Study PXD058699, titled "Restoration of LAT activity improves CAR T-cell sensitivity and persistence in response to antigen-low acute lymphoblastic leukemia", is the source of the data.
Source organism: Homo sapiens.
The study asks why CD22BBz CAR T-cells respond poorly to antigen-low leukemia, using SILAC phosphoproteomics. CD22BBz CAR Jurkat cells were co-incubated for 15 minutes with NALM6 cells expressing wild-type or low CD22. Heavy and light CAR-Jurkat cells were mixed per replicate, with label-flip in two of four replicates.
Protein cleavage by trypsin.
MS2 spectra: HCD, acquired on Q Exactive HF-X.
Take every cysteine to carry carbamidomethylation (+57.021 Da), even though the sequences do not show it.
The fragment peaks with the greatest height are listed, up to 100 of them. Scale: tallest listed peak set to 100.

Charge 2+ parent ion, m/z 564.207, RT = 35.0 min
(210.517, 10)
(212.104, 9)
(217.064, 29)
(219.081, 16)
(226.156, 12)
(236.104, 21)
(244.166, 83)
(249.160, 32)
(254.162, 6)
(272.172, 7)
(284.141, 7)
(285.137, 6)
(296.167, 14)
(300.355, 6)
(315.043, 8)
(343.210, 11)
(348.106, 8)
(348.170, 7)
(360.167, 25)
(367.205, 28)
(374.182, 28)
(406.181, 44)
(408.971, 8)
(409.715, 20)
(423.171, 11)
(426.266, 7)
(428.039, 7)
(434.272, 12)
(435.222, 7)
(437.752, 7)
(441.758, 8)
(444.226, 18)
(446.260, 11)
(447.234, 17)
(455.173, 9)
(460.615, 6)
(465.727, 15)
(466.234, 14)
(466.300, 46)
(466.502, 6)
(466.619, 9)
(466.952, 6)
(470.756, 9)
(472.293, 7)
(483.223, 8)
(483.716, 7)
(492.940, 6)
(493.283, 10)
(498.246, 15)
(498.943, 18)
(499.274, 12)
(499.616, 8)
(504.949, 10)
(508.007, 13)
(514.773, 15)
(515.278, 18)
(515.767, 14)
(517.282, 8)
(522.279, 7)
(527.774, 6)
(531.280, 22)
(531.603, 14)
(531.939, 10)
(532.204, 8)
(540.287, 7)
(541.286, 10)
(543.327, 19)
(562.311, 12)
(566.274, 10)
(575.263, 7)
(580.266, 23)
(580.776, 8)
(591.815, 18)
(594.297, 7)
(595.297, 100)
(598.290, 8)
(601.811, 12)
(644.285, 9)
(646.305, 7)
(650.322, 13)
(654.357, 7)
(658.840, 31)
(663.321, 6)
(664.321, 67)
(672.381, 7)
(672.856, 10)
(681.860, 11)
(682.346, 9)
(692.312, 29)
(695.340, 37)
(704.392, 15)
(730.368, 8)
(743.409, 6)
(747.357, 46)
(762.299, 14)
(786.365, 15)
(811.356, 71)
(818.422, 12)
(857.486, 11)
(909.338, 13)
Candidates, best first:
  SMM[Oxidation]S[Phospho]PMADR[Label:13C(6)], probability 99%
Mods: oxidation on M3, phosphorylation on S4 and a heavy SILAC label on R9
Formula: C33[13C]6H69N12O18PS3
Theoretical neutral mass: 1126.3954 Da
Backbone bonds with an ion: 6 of 8
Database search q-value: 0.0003
Protein match: Protein SON (SON, P18583)
Position in protein: 1073-1081
Assigned peaks: [(219.081, "b2"), (296.167, "y2"), (348.106, "b3-H2O"), (367.205, "y3"), (406.181, "y7-H3PO4++"), (423.171, "y7-CH4SO++"), (455.173, "y7++"), (498.246, "y4"), (595.297, "y5"), (664.321, "y6-H3PO4"), (762.299, "y6"), (811.356, "y7-H3PO4"), (909.338, "y7")]